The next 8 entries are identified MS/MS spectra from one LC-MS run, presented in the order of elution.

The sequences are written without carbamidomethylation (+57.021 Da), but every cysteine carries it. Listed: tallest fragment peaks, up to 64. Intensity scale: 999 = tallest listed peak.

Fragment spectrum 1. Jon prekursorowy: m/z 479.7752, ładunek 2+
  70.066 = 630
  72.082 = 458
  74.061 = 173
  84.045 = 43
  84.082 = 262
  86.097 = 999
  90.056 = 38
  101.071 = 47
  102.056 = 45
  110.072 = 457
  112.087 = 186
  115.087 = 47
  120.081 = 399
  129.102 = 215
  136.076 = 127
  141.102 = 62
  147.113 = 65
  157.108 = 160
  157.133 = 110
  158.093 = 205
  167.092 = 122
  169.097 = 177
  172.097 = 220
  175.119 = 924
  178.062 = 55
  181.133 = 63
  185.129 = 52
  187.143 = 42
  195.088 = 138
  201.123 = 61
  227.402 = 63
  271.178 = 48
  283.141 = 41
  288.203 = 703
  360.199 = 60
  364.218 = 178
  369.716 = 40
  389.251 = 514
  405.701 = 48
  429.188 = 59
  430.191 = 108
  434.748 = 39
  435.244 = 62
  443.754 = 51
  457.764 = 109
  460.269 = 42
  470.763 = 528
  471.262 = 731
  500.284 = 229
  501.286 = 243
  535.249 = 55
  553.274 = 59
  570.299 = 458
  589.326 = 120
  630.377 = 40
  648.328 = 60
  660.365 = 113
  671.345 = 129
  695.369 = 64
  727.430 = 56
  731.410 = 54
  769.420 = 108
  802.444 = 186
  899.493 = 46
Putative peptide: RAGGLDTLR
Posterior probability: 99%
Next best: none found
Precursor mass error: +0.3 ppm
Cleavages seen: 5 of 8
Species: Myxococcus xanthus
Order taken from the database: G3-D6
Assigned peaks:
* 74.061 = imm(T)
* 86.097 = imm(L/I)
* 112.087 = imm(R-17)
* 157.108 = y1-18
* 158.093 = y1-17
* 175.119 = y1
* 271.178 = y2-17
* 288.203 = y2
* 389.251 = y3
* 471.262 = parent-17(2+)
* 553.274 = b6-17
* 570.299 = b6
* 671.345 = b7
* 731.410 = y7
* 802.444 = y8

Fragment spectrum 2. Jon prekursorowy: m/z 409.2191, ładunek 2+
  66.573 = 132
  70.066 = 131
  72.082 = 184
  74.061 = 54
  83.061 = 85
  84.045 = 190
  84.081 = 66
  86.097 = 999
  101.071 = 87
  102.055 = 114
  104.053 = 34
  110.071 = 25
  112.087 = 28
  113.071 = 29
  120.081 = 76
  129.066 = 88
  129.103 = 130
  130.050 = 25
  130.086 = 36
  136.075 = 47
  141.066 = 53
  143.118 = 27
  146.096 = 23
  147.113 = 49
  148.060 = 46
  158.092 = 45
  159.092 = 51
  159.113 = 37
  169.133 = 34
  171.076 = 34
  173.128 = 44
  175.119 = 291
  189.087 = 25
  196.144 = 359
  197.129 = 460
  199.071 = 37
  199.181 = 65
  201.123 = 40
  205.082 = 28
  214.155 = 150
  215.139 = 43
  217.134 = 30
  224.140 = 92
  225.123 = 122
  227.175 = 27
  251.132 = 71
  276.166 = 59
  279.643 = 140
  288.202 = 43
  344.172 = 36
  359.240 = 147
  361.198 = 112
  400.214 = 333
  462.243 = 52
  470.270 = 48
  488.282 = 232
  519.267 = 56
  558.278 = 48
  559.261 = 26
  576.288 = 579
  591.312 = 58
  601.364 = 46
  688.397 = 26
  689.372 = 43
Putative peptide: QLGGTWR
Posterior probability: 99%
Next best: none found
Precursor mass error: -0.7 ppm
Cleavages seen: 6 of 6
Species: Myxococcus xanthus
Order taken from the database: none
Assigned peaks:
* 74.061 = imm(T)
* 84.045 = imm(Q-17)
* 86.097 = imm(L/I)
* 101.071 = a1
* 112.087 = imm(R-17)
* 158.092 = y1-17
* 159.092 = imm(W)
* 175.119 = y1
* 214.155 = a2
* 224.140 = b2-18
* 225.123 = b2-17
* 251.132 = y4-18(2+)
* 279.643 = y5-18(2+)
* 344.172 = y2-17
* 361.198 = y2
* 400.214 = parent-18(2+)
* 462.243 = y3
* 519.267 = y4
* 558.278 = y5-18
* 559.261 = y5-17
* 576.288 = y5
* 689.372 = y6

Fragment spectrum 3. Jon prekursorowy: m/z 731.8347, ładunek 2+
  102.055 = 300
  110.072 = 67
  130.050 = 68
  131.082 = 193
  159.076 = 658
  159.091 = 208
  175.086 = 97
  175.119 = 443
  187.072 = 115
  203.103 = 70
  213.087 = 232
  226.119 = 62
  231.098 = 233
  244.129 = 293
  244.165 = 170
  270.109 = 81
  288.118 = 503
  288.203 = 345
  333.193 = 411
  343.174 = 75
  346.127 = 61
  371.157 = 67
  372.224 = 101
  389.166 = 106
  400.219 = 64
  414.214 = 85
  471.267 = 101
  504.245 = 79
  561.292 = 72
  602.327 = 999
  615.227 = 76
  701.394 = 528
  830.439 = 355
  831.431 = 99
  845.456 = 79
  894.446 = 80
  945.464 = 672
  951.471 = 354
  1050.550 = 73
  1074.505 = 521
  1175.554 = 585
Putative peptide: TGETEDEVGQELR
Posterior probability: 99%
Next best: none found
Precursor mass error: -2.4 ppm
Cleavages seen: 9 of 12
Species: Myxococcus xanthus
Order taken from the database: T1-G2, G9-E11
Assigned peaks:
* 102.055 = imm(E)
* 131.082 = a2
* 159.076 = b2
* 175.119 = y1
* 187.072 = internal GE
* 203.103 = internal ET-28
* 213.087 = internal ET-18
* 231.098 = internal ET
* 270.109 = b3-18
* 288.118 = b3
* 288.203 = y2
* 346.127 = internal TED
* 371.157 = b4-18
* 389.166 = b4
* 400.219 = y3-17
* 602.327 = y5
* 615.227 = b6-18
* 701.394 = y6
* 830.439 = y7
* 945.464 = y8
* 1074.505 = y9
* 1175.554 = y10
Likely interfering peptide: VGWAVGAHNTPQAR (2+), giving b3 343.174, b4 414.214, y4 471.267, y9 951.471, y10 1050.550

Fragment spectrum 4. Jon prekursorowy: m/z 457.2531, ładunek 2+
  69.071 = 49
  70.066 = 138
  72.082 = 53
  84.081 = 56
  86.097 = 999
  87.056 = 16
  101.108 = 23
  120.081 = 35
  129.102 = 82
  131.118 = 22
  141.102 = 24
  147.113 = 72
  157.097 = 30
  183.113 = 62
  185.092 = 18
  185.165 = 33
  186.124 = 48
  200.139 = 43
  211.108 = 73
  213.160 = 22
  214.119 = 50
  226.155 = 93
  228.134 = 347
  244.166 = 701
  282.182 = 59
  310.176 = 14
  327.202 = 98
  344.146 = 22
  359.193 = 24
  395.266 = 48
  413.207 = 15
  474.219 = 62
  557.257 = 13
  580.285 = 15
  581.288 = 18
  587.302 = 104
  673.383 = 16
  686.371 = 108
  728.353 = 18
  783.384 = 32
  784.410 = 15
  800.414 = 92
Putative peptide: INVIDDPK
Posterior probability: 99%
Next best: none found
Precursor mass error: +0.0 ppm
Cleavages seen: 7 of 7
Species: Myxococcus xanthus
Order taken from the database: none
Assigned peaks:
* 70.066 = imm(P)
* 72.082 = imm(V)
* 84.081 = imm(K-17)
* 86.097 = imm(L/I)
* 87.056 = imm(N)
* 101.108 = imm(K)
* 129.102 = y1-18
* 147.113 = y1
* 185.165 = internal VI-28
* 186.124 = internal NV-28
* 200.139 = a2
* 211.108 = b2-17
* 213.160 = internal VI
* 214.119 = internal NV
* 226.155 = y2-18
* 228.134 = b2
* 244.166 = y2
* 310.176 = b3-17
* 327.202 = b3
* 344.146 = internal IDD
* 359.193 = y3
* 474.219 = y4
* 587.302 = y5
* 686.371 = y6
* 783.384 = y7-17
* 800.414 = y7

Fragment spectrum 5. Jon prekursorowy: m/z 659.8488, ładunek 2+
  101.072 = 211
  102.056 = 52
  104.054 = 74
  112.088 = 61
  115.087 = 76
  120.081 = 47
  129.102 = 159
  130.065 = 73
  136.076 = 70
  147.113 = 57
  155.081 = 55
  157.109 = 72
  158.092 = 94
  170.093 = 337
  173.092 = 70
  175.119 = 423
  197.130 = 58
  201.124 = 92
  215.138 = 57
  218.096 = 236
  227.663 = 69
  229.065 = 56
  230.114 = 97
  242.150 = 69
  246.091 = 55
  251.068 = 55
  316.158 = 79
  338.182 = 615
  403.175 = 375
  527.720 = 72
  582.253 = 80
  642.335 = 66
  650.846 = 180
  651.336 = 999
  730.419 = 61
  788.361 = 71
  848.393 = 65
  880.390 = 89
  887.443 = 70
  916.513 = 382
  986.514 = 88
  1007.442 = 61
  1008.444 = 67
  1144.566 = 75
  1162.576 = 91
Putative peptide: RMDSVAAGVVTGR
Posterior probability: 99%
Next best: none found
Precursor mass error: +0.6 ppm
Cleavages seen: 7 of 12
Species: Myxococcus xanthus
Order taken from the database: M2-D3, S4-V5, A6-G8, T11-G12
Assigned peaks:
* 104.054 = imm(M)
* 112.088 = imm(R-17)
* 157.109 = y1-18
* 158.092 = y1-17
* 175.119 = y1
* 201.124 = internal VT
* 242.150 = internal VAA
* 316.158 = y3-17
* 403.175 = b3
* 650.846 = parent-18(2+)
* 651.336 = parent-17(2+)
* 730.419 = y8
* 788.361 = b8
* 887.443 = b9
* 916.513 = y10
* 986.514 = b10
* 1144.566 = b12
* 1162.576 = y12

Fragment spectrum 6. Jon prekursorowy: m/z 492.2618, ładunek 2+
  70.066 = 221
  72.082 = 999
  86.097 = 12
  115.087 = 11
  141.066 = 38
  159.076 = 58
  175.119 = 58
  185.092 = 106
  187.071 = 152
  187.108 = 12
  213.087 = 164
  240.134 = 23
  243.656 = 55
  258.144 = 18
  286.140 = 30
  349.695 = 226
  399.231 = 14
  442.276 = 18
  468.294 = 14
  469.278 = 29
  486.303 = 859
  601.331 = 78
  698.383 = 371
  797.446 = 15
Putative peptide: ADVPDPTLR
Posterior probability: 99%
Next best: none found
Precursor mass error: +0.7 ppm
Cleavages seen: 5 of 8
Species: Myxococcus xanthus
Order taken from the database: A1-D2, P6-L8
Assigned peaks:
* 70.066 = imm(P)
* 72.082 = imm(V)
* 86.097 = imm(L/I)
* 159.076 = a2
* 175.119 = y1
* 185.092 = internal PD-28
* 187.071 = b2
* 213.087 = internal PD
* 243.656 = y4(2+)
* 258.144 = a3
* 286.140 = b3
* 349.695 = y6(2+)
* 399.231 = y7(2+)
* 468.294 = y4-18
* 469.278 = y4-17
* 486.303 = y4
* 601.331 = y5
* 698.383 = y6
* 797.446 = y7

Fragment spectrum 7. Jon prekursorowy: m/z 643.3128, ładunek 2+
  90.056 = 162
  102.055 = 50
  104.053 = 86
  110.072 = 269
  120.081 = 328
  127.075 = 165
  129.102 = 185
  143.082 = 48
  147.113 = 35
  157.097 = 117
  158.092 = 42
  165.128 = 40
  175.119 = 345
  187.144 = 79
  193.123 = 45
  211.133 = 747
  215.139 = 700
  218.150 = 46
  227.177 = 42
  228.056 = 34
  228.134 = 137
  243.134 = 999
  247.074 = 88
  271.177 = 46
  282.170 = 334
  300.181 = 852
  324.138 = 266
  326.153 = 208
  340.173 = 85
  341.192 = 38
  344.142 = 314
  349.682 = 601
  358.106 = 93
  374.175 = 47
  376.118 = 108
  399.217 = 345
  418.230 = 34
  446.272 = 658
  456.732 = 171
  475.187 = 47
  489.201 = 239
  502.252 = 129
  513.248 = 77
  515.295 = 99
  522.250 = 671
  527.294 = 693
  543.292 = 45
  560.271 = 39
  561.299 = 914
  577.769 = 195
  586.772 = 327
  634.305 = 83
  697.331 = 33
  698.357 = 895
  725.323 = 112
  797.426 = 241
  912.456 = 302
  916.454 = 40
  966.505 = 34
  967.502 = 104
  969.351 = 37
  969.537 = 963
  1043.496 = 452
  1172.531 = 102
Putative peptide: IEMDVHDGTLR
Posterior probability: 99%
Next best: none found
Precursor mass error: -1.7 ppm
Cleavages seen: 8 of 10
Species: Myxococcus xanthus
Order taken from the database: G8-L10
Assigned peaks:
* 102.055 = imm(E)
* 104.053 = imm(M)
* 110.072 = imm(H)
* 158.092 = y1-17
* 175.119 = y1
* 215.139 = a2
* 243.134 = b2
* 247.074 = internal MD
* 271.177 = y2-17
* 349.682 = y6(2+)
* 358.106 = internal EMD-18
* 374.175 = b3
* 376.118 = internal EMD
* 399.217 = y7(2+)
* 446.272 = y4
* 456.732 = y8(2+)
* 475.187 = internal EMDV
* 489.201 = b4
* 513.248 = y9-18(2+)
* 522.250 = y9(2+)
* 543.292 = y5-18
* 561.299 = y5
* 577.769 = y10-18(2+)
* 586.772 = y10(2+)
* 634.305 = parent-18(2+)
* 697.331 = a6
* 698.357 = y6
* 725.323 = b6
* 797.426 = y7
* 912.456 = y8
* 1043.496 = y9
* 1172.531 = y10

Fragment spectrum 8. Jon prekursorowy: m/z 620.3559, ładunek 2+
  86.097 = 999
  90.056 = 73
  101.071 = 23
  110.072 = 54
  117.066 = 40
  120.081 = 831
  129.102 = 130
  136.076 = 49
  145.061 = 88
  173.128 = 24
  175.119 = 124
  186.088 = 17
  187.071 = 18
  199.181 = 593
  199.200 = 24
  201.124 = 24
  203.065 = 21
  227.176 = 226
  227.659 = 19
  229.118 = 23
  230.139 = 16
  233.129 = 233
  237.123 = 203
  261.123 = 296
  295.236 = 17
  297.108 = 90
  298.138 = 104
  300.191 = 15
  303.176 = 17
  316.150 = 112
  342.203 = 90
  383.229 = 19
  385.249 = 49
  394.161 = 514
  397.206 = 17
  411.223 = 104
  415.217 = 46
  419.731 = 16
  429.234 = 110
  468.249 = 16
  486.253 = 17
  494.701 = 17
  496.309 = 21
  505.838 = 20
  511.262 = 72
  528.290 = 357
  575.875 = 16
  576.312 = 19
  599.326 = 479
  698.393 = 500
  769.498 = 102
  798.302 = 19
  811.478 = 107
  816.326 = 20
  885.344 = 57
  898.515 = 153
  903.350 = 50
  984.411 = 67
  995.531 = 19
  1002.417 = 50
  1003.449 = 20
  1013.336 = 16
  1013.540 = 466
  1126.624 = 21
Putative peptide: IIDSLVAPQQR
Posterior probability: 99%
Next best: none found
Precursor mass error: -0.8 ppm
Cleavages seen: 9 of 10
Species: Myxococcus xanthus
Order taken from the database: P8-Q9
Assigned peaks:
* 86.097 = imm(L/I)
* 101.071 = imm(Q)
* 173.128 = internal SL-28
* 175.119 = y1
* 199.181 = a2
* 201.124 = internal SL
* 203.065 = internal DS
* 227.176 = b2
* 229.118 = internal ID
* 298.138 = internal IDS-18
* 300.191 = internal SLV
* 303.176 = y2
* 316.150 = internal IDS
* 342.203 = b3
* 411.223 = b4-18
* 415.217 = internal DSLV
* 429.234 = b4
* 511.262 = y4-17
* 528.290 = y4
* 599.326 = y5
* 698.393 = y6
* 811.478 = y7
* 898.515 = y8
* 995.531 = y9-18
* 1013.540 = y9
* 1126.624 = y10

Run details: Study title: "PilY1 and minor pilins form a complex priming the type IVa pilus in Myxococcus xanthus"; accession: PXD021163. Organism(s): Myxococcus xanthus DK 1622. Conditions of this sample: strain: DK1622 derivative. Digested with trypsin. Note that the instrument was Q Exactive.